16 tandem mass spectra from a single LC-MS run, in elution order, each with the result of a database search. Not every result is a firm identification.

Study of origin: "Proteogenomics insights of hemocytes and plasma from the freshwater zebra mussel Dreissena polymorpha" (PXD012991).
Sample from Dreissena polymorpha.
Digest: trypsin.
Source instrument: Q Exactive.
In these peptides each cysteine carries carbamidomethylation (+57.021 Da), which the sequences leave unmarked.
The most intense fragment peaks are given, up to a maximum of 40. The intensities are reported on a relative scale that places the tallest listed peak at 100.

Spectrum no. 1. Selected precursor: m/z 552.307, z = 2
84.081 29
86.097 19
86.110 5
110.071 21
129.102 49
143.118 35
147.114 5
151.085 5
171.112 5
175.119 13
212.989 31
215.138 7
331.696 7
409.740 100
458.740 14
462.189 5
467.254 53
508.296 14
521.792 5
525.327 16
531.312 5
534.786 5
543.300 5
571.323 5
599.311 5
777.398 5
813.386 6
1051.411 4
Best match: no peptide assigned

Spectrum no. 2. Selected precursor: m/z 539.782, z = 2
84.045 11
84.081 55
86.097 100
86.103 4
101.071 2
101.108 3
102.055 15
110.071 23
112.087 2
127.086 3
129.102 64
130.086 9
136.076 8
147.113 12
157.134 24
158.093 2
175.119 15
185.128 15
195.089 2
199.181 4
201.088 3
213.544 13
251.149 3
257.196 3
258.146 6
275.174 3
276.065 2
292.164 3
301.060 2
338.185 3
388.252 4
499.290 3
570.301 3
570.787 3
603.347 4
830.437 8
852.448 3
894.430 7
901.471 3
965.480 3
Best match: IAGSM[+15.9949]SQIQK (prob. 0.95)
Explained intensity: 74%
Bond coverage: 6 of 9
Protein match: Uncharacterized protein (DPMN_018825, A0A9D4NHA9)
Peak labels: Q-NH3 immonium at 84.05, K-NH3 immonium at 84.08, L/I immonium at 86.10, Q immonium at 101.07, K immonium at 101.11, y(1)-H2O at 129.10, y(1)-NH3 at 130.09, y(1) at 147.11, a(2) at 157.13, b(2) at 185.13, y(2)-NH3 at 258.15, y(2) at 275.17, y(3) at 388.25, y(4)-NH3 at 499.29, y(5) at 603.35, y(8)-CH4SO at 830.44, y(8) at 894.43, y(9)-CH4SO at 901.47, y(9) at 965.48

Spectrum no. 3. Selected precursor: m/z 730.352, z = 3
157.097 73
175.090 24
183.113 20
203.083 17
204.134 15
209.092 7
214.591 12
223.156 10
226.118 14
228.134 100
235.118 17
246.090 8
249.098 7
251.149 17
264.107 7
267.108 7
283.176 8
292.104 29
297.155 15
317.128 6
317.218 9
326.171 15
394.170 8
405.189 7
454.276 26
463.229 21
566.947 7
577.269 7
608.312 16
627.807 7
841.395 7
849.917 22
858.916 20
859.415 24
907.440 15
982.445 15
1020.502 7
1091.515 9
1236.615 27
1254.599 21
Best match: unassigned

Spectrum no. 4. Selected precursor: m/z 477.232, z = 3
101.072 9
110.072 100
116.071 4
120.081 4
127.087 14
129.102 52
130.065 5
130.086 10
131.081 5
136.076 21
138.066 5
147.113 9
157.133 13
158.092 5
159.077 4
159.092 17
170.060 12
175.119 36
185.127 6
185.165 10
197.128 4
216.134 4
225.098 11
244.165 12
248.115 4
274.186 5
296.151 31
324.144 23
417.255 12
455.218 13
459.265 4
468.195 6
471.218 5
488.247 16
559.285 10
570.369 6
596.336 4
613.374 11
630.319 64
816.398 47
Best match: no confident match

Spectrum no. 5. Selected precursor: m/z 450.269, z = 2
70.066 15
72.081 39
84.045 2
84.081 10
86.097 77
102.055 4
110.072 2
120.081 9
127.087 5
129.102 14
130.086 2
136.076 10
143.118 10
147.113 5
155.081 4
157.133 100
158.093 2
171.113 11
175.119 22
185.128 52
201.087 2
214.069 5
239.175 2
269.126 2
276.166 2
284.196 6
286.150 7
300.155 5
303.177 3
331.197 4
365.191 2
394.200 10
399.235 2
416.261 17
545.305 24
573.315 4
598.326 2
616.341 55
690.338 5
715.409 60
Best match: AIVAEIQR (prob. 0.95)
Explained intensity: 82%
Bond coverage: 6 of 7
Peak labels: V immonium at 72.08, E-H2O immonium at 84.05, L/I immonium at 86.10, E immonium at 102.06, int(VA-CO) at 143.12, a(2) at 157.13, y(1)-NH3 at 158.09, int(VA) at 171.11, y(1) at 175.12, b(2) at 185.13, int(AE) at 201.09, b(3) at 284.20, y(2)-NH3 at 286.15, int(VAE) at 300.16, y(2) at 303.18, y(3)-NH3 at 399.24, y(3) at 416.26, y(4) at 545.31, y(5)-H2O at 598.33, y(5) at 616.34, y(6) at 715.41

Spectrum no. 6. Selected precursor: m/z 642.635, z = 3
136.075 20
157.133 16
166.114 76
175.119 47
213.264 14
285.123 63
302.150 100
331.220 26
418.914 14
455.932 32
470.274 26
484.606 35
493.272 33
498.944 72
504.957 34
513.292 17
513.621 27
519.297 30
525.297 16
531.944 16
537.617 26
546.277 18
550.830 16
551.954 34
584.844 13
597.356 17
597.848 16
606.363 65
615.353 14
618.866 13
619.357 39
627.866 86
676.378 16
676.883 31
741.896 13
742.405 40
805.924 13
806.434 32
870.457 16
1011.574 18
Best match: no confident match

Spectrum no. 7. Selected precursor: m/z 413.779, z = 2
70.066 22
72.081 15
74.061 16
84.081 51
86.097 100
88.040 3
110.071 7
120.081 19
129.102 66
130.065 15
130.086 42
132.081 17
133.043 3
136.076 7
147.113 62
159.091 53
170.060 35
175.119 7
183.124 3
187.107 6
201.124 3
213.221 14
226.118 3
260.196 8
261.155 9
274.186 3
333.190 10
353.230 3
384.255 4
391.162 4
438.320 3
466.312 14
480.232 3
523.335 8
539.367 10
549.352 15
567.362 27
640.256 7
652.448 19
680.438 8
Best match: unknown

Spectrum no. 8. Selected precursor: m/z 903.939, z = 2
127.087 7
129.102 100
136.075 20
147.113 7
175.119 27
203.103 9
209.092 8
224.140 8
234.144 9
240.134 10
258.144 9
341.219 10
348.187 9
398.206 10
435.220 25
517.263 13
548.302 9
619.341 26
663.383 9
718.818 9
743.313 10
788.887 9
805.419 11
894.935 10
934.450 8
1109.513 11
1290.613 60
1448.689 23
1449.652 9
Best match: no peptide assigned

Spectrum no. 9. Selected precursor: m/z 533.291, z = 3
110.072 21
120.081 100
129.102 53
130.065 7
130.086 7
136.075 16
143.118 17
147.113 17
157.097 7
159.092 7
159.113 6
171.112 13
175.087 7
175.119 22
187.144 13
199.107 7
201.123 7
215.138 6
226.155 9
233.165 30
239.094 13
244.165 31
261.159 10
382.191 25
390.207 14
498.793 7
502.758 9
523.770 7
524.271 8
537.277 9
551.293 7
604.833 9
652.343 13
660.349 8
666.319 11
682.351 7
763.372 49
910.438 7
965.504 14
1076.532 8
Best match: LFEPDGTVRIPEPK (prob. 0.85)
Explained intensity: 46%
Bond coverage: 5 of 13
Peak labels: F immonium at 120.08, y(1)-H2O at 129.10, y(1)-NH3 at 130.09, y(1) at 147.11, y(2)-H2O at 226.16, a(2) at 233.17, y(2) at 244.17, b(2) at 261.16, b(3) at 390.21, y(9)++ at 498.79, y(11)++ at 604.83, y(12)-H2O++ at 660.35
Apparently also in the isolation window: GVFPENFTR (2+, m/z 533.77): b(2) at 157.10, y(1) at 175.12, y(4) at 537.28, y(5) at 666.32, y(6) at 763.37, y(7) at 910.44

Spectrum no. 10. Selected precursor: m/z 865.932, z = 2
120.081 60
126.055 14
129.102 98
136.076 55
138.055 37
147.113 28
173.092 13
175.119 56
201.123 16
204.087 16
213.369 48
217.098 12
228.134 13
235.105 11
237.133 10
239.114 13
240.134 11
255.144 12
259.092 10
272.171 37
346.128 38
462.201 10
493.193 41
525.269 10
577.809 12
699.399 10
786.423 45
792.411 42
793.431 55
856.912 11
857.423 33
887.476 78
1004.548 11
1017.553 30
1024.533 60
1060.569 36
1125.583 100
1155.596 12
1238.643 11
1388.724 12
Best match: none found

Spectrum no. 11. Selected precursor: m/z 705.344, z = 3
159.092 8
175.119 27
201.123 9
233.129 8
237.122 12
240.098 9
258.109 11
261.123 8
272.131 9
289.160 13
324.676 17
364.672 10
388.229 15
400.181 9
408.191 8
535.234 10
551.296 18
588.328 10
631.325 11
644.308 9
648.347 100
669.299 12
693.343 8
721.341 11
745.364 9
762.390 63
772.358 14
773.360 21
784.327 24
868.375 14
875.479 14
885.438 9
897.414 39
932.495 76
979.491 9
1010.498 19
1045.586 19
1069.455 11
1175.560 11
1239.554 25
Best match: none found

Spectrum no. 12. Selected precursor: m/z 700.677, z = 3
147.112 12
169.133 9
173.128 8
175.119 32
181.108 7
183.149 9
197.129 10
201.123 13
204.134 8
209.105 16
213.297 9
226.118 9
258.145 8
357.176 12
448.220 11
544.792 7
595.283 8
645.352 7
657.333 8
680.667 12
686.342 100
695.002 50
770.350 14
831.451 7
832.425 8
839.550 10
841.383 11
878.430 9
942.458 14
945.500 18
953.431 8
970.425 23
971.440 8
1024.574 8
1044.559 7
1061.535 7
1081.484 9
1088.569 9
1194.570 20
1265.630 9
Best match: no reliable match

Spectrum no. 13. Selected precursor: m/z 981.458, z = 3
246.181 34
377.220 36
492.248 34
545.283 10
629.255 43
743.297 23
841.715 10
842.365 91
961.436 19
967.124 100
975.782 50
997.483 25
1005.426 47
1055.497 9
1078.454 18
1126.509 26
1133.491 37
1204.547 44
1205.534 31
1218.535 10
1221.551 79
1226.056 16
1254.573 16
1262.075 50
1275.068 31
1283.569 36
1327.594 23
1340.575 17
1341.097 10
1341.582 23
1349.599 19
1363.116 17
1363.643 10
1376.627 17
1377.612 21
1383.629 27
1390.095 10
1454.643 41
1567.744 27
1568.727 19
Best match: unassigned

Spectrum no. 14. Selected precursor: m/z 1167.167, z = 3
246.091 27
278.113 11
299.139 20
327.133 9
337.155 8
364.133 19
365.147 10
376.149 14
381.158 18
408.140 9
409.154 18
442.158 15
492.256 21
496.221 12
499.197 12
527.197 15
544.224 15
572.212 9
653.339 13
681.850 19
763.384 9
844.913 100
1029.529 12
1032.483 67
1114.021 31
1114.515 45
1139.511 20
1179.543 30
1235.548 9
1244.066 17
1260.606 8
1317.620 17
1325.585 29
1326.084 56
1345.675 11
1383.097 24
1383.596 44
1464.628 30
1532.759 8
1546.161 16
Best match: none found

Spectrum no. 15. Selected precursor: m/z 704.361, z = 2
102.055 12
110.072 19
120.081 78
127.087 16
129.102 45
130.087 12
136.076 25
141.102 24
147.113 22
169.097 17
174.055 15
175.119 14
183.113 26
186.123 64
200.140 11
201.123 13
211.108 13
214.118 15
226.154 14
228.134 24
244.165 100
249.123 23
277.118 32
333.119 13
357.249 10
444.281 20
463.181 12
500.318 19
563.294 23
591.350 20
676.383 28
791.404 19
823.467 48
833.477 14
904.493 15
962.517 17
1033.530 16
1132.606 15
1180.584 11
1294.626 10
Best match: no reliable match

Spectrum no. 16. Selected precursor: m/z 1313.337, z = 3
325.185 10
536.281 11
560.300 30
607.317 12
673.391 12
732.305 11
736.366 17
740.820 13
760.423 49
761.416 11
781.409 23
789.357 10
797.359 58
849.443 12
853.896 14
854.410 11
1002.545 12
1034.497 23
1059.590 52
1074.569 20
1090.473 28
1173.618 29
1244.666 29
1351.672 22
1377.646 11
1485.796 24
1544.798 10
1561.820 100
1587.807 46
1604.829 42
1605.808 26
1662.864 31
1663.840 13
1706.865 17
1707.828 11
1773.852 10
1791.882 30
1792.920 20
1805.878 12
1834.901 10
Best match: no reliable match